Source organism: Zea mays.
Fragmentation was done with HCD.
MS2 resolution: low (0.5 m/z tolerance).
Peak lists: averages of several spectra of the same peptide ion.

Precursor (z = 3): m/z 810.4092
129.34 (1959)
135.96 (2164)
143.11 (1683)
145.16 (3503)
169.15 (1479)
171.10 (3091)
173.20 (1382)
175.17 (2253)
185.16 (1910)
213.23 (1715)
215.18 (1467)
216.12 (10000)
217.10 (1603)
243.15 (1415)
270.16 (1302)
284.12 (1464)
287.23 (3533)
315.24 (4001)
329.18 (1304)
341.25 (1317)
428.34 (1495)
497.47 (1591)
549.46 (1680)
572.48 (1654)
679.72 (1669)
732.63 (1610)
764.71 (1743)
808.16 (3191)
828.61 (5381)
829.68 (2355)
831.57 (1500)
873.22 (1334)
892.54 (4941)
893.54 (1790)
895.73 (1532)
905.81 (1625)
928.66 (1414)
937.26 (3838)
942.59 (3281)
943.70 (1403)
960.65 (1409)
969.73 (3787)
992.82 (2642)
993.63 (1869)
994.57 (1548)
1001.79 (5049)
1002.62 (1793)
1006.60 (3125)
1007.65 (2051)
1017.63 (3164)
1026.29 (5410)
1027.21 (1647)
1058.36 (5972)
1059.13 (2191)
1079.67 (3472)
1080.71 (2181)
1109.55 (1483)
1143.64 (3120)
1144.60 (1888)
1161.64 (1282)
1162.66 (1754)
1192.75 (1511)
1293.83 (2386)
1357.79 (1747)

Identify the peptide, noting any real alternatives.
SGAVLEEESGITLHNPM(+15.99)VNLFR
Chance of being right: 0.99

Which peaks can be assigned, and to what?
b3 216.12 | y18 2+ 1058.36 | y17 2+ 1001.79 | y7 892.54 | b4 315.24 | y16 2+ 937.26 | a4 287.23 | b2 145.16 | y14 2+ 808.16 | y8 1006.60 | y9 1143.64 | y1 175.17 | y8 isotope 1007.65 | y9 isotope 1144.60 | y7 isotope 893.54 | y21-H2O 2+ 1162.66 | y11 1357.79 | y13 2+ 764.71 | y4 549.46 | y11 2+ 679.72 | y9 2+ 572.48 | b5 428.34